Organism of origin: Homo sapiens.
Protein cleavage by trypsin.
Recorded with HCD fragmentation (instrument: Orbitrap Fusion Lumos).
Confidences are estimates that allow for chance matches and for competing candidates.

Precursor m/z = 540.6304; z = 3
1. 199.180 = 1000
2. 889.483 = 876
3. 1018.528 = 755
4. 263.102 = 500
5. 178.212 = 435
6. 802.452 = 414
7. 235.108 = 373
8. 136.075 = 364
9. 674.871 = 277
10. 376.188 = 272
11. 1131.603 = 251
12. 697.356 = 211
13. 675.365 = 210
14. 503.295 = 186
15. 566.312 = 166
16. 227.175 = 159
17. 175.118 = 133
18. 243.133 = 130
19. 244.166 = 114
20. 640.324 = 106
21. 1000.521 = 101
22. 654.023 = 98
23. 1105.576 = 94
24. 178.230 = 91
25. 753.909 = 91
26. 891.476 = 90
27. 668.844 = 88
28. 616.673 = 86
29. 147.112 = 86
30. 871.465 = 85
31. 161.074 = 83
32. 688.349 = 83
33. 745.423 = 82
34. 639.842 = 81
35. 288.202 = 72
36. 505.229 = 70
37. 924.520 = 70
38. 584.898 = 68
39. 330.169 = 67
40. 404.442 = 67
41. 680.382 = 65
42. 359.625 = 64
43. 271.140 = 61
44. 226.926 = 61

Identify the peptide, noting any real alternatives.
LIDFLESGK(gg)TNLR, confident, 99%

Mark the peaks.
- 175.118: y1
- 199.180: a2
- 227.175: b2
- 235.108: int DF-CO
- 243.133: int LE
- 263.102: int DF
- 288.202: y2
- 376.188: int IDF
- 503.295: y4
- 505.229: int DFLE
- 566.312: y9++
- 639.842: y10++
- 688.349: y11-H2O++
- 697.356: y11++
- 745.423: y5
- 753.909: y12++
- 802.452: y6
- 871.465: y7-H2O
- 889.483: y7
- 1000.521: y8-H2O
- 1018.528: y8
- 1131.603: y9

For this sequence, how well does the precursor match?
From the calculated m/z, 540.6299, an error of +0.9 ppm follows.

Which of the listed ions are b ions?
b2.